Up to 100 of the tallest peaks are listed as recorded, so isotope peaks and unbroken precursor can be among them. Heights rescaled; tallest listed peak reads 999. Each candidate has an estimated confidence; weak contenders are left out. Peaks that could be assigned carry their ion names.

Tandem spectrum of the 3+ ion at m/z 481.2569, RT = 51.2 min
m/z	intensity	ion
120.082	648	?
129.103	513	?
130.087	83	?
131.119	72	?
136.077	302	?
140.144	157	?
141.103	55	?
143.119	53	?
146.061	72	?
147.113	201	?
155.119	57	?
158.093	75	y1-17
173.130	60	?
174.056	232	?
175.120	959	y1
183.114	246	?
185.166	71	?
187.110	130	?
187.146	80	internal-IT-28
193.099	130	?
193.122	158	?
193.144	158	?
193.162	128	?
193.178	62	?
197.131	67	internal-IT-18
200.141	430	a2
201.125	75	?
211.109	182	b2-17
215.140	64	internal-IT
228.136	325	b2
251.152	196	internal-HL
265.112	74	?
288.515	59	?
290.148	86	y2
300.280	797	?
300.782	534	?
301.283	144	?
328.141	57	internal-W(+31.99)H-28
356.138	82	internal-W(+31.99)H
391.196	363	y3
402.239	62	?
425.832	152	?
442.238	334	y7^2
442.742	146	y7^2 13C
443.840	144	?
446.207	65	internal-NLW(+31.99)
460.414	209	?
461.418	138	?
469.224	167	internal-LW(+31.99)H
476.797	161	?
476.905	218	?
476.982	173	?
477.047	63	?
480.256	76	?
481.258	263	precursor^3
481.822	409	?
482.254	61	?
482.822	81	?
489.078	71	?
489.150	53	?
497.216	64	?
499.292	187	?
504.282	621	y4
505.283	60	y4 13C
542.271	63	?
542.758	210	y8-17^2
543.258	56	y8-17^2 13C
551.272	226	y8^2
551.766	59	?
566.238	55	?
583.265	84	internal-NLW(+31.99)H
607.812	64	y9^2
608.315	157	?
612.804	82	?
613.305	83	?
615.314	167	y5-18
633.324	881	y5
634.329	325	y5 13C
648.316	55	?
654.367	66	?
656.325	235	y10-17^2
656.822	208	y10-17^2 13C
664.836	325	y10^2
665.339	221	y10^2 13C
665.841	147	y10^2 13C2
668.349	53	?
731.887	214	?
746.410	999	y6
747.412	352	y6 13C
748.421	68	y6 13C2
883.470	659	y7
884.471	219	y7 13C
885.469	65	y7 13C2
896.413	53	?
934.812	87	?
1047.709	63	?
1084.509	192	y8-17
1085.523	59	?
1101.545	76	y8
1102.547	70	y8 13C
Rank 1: INLW(+31.99)HLEITDR (fairly high)
Modifications: dioxidation on W4
Chemical formula: C64H100N18O20
Monoisotopic mass: 1440.7361 Da
Matched intensity: 55%
Neutral mass: 1440.749 Da

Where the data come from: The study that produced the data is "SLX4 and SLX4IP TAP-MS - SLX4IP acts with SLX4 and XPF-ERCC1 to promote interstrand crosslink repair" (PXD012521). The origin of the sample is Homo sapiens. Conditions of this sample: strain: HEK293T; material: cells; genotype: stable expression of C-terminal SFB-tagged SLX4IP; treatment: untreated; extract: tandem affinity purification (streptavidin and S-protein beads). The digesting enzyme was trypsin. Recorded with HCD fragmentation (instrument: Q Exactive).